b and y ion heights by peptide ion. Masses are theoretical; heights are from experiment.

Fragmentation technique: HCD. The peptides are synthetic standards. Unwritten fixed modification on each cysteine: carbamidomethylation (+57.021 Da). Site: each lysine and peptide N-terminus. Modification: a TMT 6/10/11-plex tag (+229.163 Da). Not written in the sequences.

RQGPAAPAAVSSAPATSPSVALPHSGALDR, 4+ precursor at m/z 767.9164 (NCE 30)
175.119	71	y1+
266.148	50	y5++
378.193	61	y7++
386.271	10	b1+
403.230	10	y3+
405.743	30	b6++
426.720	262	y8++
454.269	10	b7++
483.262	50	y9++
489.788	50	b8++
518.780	20	y10++
525.306	192	b9++
531.289	40	y5+
559.297	81	y17+++
568.315	30	y11++
574.841	192	b10++
611.831	10	y12++
618.357	161	b11++
660.357	202	y13++
661.873	222	b12++
697.391	818	b13++
703.873	50	y14++
754.397	71	y15++
755.379	71	y7+
781.436	222	b15++
789.915	30	y16++
810.478	61	b6+
817.782	10	b24+++
831.960	222	b16++
838.442	323	y17++
846.792	10	b25+++
852.432	999	y8+
873.960	30	y18++
875.476	444	b17++
889.479	10	b27+++
917.476	20	y19++
960.992	50	y20++
965.516	172	y9+
967.518	101	b19++
1010.527	10	y21++
1017.052	50	b20++
1036.553	202	y10+
1049.605	30	b9+
1052.571	242	b21++
1109.113	121	b22++
1135.622	40	y11+
1148.674	30	b10+
1222.654	50	y12+
1319.707	232	y13+
1322.738	10	b12+
1393.775	81	b13+
1406.739	40	y14+
1507.786	20	y15+

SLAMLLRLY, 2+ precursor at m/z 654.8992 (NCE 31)
182.081	60	y1+
295.165	120	y2+
317.202	160	b1+
430.286	120	b2+
451.266	40	y3+
501.323	190	b3+
507.820	999	b7++
564.362	370	b8++
632.364	390	b4+
677.434	70	y5+
745.448	609	b5+
808.475	160	y6+
858.532	180	b6+
879.512	270	y7+
992.596	210	y8+

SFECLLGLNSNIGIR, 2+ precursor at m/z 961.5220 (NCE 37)
175.119	689	y1+
288.203	70	y2+
317.202	729	b1+
345.224	200	y3+
458.309	170	y4+
464.271	370	b2+
572.352	130	y5+
593.313	679	b3+
659.383	200	y6+
753.344	939	b4+
773.426	280	y7+
866.428	909	b5+
886.510	190	y8+
943.532	999	y9+
979.512	729	b6+
1036.533	699	b7+
1056.616	649	y10+
1149.618	290	b8+
1169.700	290	y11+
1263.661	160	b9+
1329.731	539	y12+
1350.693	50	b10+
1458.773	330	y13+
1464.735	170	b11+
1577.819	60	b12+
1605.842	350	y14+
1634.841	50	b13+
1747.925	190	b14+